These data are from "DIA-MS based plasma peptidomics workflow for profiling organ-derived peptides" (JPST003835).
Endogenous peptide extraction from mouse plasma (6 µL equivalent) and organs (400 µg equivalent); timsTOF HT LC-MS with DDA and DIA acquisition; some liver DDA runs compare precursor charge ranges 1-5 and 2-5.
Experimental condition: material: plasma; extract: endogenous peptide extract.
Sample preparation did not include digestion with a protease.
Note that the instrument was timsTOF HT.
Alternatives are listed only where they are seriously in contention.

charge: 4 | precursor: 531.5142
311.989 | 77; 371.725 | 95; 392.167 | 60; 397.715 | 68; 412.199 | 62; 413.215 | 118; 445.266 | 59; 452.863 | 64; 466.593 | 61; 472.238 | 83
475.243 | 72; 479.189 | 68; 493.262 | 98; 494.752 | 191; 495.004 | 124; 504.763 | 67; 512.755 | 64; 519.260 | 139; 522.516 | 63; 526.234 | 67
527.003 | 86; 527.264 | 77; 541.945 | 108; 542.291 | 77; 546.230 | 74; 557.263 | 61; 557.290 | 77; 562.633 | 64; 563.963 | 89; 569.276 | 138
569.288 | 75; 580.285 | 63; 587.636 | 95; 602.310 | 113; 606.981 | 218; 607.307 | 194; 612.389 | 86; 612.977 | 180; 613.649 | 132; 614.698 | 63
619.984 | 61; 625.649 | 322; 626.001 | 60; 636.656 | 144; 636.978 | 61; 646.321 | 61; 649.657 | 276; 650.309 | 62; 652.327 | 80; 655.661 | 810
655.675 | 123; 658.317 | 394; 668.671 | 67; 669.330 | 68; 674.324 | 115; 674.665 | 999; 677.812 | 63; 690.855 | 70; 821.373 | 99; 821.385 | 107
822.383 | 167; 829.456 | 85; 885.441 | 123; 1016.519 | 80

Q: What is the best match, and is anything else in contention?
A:
  TGGAVDRLTDTSKYTGSHKE - 99%

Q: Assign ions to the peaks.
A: 413.22 = y3, 475.24 = y8 2+, 527.00 = precursor-H2O 4+, 527.26 = precursor-NH3 4+, 541.95 = b16 3+, 557.26 = y5, 569.28 = y10 2+, 612.98 = y16 3+, 636.66 = y17 3+, 655.66 = y18 3+, 658.32 = y6, 674.67 = y19 3+, 821.37 = y7

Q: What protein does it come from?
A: Tubulin polymerization-promoting protein family member 3 (Tppp3, Q9CRB6), residues 118 to 137.